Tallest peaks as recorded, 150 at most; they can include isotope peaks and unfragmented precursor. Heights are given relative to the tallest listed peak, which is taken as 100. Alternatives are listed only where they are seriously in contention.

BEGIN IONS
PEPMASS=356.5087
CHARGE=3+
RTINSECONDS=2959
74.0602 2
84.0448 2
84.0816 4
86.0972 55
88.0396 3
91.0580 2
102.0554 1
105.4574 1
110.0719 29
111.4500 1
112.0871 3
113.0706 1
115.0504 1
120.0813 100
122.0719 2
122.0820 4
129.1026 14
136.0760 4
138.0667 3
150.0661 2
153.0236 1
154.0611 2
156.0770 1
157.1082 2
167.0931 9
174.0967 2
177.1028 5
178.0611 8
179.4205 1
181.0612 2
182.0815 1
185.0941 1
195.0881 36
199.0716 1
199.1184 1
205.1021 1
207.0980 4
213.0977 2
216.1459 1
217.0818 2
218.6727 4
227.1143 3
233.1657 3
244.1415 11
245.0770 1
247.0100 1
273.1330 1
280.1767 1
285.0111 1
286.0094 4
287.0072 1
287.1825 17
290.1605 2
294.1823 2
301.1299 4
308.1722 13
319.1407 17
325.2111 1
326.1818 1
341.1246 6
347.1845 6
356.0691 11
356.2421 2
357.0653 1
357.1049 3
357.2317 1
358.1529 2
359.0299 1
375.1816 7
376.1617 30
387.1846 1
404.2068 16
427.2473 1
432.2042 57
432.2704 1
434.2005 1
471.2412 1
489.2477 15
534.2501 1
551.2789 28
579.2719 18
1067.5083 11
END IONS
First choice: RSMGFIGHY - 0.99
PTMs: none; Formula: C48H70N14O12S; Precursor mass error: +2.3 ppm; Protein match: ATP-citrate synthase (ACLY, P53396); Position in protein: 1065-1073; Taxon: Homo sapiens; Order taken from the database: R1-S2
Labelled peaks: 182.0815: y1, 319.1407: y2, 376.1617: y3, 489.2477: y4, 244.1415: b2, 375.1816: b3, 432.2042: b4, 579.2719: b5, 301.1299: y2-H2O, 227.1143: b2-NH3, 358.1529: b3-NH3, 216.1459: a2, 347.1845: a3, 404.2068: a4, 551.2789: a5, 1067.5083: parent, 167.0931: int GH-CO, 195.0881: int GH, 308.1722: int IGH, 86.0972: immonium L/I, 110.0719: immonium H, 112.0871: immonium R-NH3, 120.0813: immonium F, 136.0760: immonium Y

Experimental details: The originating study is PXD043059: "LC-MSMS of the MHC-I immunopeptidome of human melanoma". Taxon: Homo sapiens. Recorded for this sample: extract: MHC class I immunoprecipitated peptides. The workflow contained no protease digestion step. Instrument of acquisition: orbitrap.